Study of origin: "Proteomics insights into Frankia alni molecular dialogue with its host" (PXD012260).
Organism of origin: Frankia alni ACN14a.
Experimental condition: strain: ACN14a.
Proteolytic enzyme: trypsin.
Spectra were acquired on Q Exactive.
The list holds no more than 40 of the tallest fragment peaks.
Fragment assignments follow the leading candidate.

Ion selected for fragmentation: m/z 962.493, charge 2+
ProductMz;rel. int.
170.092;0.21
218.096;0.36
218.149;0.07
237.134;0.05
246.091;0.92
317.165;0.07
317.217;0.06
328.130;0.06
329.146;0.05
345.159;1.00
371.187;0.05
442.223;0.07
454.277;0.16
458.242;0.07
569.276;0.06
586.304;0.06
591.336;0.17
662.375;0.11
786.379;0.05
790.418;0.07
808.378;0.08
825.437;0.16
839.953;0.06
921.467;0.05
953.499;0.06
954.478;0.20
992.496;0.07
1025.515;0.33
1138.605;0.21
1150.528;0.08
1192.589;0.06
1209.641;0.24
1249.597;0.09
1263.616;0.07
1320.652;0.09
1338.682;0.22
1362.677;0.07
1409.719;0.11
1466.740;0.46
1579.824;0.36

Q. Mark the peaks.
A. 218.149 [y2], 317.217 [y3], 454.277 [y4], 591.336 [y5], 662.375 [y6], 825.437 [y7], 954.478 [y8], 1025.515 [y9], 1138.605 [y10], 1209.641 [y11], 1338.682 [y12], 1409.719 [y13], 1466.740 [y14], 1579.824 [y15], 790.418 [y15^2], 839.953 [y16^2], 246.091 [b2], 345.159 [b3], 458.242 [b4], 586.304 [b6], 786.379 [b8], 328.130 [b3-NH3], 569.276 [b6-NH3], 218.096 [a2], 317.165 [a3], 237.134 [int. HV], 329.146 [int. GAEA]

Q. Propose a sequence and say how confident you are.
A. NMVLGAEALAEYAHHVAK (0.99)

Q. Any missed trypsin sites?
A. The peptide contains none.

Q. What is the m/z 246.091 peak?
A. For m/z 246.091, the assignment is b2: the first 2 residues (NM), charge 1+.

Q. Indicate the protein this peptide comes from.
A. Fructose-bisphosphate aldolase (fbaA, Q0RBA8), residues 67 to 84.